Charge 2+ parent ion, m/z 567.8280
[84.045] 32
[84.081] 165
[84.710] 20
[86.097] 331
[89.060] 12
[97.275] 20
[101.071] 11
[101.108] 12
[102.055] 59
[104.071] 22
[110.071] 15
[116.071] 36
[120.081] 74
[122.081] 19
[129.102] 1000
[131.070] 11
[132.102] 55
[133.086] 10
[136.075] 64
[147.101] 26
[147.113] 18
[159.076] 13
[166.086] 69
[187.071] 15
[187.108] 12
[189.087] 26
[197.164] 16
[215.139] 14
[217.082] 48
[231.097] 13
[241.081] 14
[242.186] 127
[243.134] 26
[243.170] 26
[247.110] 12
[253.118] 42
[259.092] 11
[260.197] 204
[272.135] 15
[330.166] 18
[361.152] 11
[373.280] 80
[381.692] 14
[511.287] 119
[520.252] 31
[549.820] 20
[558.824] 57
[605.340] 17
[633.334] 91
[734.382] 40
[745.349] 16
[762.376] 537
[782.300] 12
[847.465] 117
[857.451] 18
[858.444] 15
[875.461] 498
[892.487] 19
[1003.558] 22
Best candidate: RDFTLELKL
Probability correct: 99%
Calculated monoisotopic mass: 1133.6445 Da; Error: -2.7 ppm; Backbone bonds with an ion: 6 of 8; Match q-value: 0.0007; Measured neutral mass: 1133.641 Da; Order not fixed by the main ion series: R1-D2, F3-T4
Assigned peaks:
762.38  b_6
875.46  b_7
86.10  imm. L/I
260.20  y_2
84.08  imm. K-NH3
242.19  y_2-H2O
847.47  a_7
633.33  b_5
373.28  y_3
120.08  imm. F
102.06  imm. E
558.82  p-H2O²⁺
132.10  y_1
734.38  a_6
84.05  imm. E-H2O
520.25  b_4
243.13  internal LE
243.17  y_2-NH3
1003.56  b_8
857.45  b_7-H2O
605.34  a_5
745.35  b_6-NH3
272.14  b_2
215.14  internal TL
381.69  b_6²⁺
101.11  imm. K

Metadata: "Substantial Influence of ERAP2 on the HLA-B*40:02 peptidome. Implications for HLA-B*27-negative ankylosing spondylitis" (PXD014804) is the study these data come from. Organism: Homo sapiens. Keep in mind that nobody digested this sample with a protease before measuring it. Fragmentation was carried out by HCD, with Q Exactive as the instrument.